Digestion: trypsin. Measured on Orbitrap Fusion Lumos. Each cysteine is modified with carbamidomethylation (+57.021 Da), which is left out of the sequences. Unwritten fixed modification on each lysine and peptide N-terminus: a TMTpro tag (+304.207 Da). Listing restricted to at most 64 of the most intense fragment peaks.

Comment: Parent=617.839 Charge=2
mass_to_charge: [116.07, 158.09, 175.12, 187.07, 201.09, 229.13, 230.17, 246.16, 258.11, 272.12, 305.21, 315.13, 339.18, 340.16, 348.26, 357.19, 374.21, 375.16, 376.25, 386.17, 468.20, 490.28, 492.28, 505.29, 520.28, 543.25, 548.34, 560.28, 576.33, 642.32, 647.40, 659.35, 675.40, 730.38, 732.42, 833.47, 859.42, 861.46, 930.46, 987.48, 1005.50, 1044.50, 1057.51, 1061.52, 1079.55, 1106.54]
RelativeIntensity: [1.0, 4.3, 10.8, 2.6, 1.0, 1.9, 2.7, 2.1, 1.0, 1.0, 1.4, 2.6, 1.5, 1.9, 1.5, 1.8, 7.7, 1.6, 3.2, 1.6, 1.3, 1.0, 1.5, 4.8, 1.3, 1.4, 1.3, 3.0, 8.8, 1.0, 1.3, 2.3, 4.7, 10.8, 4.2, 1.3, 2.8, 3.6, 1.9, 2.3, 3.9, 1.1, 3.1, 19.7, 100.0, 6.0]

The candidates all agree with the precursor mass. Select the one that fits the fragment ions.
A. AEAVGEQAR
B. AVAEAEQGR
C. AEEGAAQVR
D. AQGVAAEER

A
b and y ions with a match: 13 for A, 5 for B, 5 for C and 3 for D.

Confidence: near certain, 99%
Peak identities: 175.12 y1; 246.16 y2; 374.21 y3; 560.28 y5; 659.35 y6; 730.38 y7; 859.42 y8; 376.25 b1; 505.29 b2; 576.33 b3; 675.40 b4; 732.42 b5; 861.46 b6; 158.09 y1-NH3; 229.13 y2-NH3; 357.19 y3-NH3; 543.25 y5-NH3; 642.32 y6-NH3; 348.26 a1; 548.34 a3; 647.40 a4; 833.47 a6; 315.13 int. GEQ; 386.17 int. GEQA; 305.21 intact tag